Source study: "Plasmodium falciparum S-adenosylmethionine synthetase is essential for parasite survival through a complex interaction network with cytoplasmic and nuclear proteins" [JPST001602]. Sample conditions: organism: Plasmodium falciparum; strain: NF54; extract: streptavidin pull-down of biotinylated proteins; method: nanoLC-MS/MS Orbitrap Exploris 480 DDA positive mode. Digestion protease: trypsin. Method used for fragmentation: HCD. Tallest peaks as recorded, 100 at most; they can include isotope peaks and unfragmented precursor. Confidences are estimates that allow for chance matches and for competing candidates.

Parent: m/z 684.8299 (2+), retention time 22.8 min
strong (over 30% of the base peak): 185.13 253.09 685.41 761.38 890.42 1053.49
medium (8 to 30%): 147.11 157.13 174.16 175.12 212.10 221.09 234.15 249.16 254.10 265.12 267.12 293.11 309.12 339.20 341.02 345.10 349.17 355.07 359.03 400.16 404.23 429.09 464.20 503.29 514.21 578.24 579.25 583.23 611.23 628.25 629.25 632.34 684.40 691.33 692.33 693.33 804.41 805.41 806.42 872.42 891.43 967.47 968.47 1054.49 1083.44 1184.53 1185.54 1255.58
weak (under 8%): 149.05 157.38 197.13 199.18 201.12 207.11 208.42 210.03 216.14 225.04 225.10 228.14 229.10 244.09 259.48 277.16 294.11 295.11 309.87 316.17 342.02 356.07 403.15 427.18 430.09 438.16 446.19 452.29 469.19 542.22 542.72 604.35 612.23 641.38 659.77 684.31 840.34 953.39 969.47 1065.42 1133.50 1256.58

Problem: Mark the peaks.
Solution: 175.12 -> y1 +R; 404.23 -> y3 +QT; 503.29 -> y4 +V; 632.34 -> y5 +E; 761.38 -> y6 +E; 890.42 -> y7 +E; 1053.49 -> y8 +Y; 1184.53 -> y9 +M; 1255.58 -> y10 +A; 185.13 -> b2 +IA; 316.17 -> b3 +M; 872.42 -> y7-H2O; 157.13 -> a2; 891.43 -> y7 13C; 1054.49 -> y8 13C; 1185.54 -> y9 13C; 1256.58 -> y10 13C

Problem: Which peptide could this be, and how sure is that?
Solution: IAMYEEEVQTR, high

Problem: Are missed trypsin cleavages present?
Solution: Zero.

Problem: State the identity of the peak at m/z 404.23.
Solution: That's y3 at m/z 404.23, in other words the last 3 residues (QTR), charge 1+.

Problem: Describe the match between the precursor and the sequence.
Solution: Theoretical m/z 684.8268; mass error +4.5 ppm.

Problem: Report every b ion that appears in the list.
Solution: b2 and b3.